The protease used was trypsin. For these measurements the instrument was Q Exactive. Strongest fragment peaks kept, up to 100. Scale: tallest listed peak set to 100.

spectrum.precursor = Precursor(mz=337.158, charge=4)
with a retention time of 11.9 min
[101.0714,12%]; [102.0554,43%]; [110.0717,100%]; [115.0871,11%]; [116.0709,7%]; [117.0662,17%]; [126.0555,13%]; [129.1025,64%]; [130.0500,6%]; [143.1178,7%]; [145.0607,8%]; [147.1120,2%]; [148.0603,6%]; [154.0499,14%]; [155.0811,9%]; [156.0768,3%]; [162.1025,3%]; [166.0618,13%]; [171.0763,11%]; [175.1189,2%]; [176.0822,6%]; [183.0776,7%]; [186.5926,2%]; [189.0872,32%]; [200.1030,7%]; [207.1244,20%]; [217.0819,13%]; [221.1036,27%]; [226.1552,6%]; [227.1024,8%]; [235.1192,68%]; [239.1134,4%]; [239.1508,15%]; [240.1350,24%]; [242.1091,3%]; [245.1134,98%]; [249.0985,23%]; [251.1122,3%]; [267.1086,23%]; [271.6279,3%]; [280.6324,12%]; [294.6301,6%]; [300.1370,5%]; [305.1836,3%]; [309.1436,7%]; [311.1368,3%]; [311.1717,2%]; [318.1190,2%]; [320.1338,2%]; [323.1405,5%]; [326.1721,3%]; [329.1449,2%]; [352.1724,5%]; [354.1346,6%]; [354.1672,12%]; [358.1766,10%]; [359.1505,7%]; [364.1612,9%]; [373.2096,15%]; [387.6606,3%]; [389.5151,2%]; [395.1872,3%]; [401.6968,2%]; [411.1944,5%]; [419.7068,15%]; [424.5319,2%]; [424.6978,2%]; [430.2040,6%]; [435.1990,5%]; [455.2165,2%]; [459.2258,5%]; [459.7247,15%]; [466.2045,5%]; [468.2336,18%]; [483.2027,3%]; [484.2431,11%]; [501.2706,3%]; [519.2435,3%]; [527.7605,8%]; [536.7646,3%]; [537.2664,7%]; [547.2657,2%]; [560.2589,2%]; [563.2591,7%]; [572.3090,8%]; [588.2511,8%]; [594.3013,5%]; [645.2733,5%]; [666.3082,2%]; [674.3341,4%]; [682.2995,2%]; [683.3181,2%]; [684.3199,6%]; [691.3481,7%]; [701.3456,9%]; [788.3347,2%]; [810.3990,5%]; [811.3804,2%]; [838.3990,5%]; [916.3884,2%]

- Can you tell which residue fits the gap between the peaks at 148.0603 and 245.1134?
  The gap is 97.0531, which matches proline (P), residue mass 97.0528.

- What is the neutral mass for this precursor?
  That works out to 1344.603 Da: (m/z − 1.00728) × 4.

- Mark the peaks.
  {"148.0603": "y1", "245.1134": "y2", "373.2096": "y3", "501.2706": "y4", "572.3090": "y5", "701.3456": "y6", "838.3990": "y7", "419.7068": "y7²⁺", "468.2336": "y8²⁺", "536.7646": "y9²⁺", "358.1766": "y9³⁺", "430.2040": "y11³⁺", "145.0607": "b2", "645.2733": "b6", "323.1405": "b6²⁺", "387.6606": "b7²⁺", "130.0500": "y1-H2O", "227.1024": "y2-H2O", "484.2431": "y4-NH3", "684.3199": "y6-NH3", "411.1944": "y7-NH3²⁺", "459.2258": "y8-H2O²⁺", "459.7247": "y8-NH3²⁺", "527.7605": "y9-H2O²⁺", "117.0662": "a2", "311.1368": "int EAQ-H2O", "329.1449": "int EAQ", "364.1612": "int EHP", "435.1990": "int PHEA", "466.2045": "int HEAQ", "563.2591": "int PHEAQ", "691.3481": "int PHEAQK", "101.0714": "immonium Q", "102.0554": "immonium E", "110.0717": "immonium H"}

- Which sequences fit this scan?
  GSEHPHEAQKPE (confidence 99%)

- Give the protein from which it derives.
  Large ribosomal subunit protein uL13 (rplM, A0AAP3YJ19), residues 128 to 139.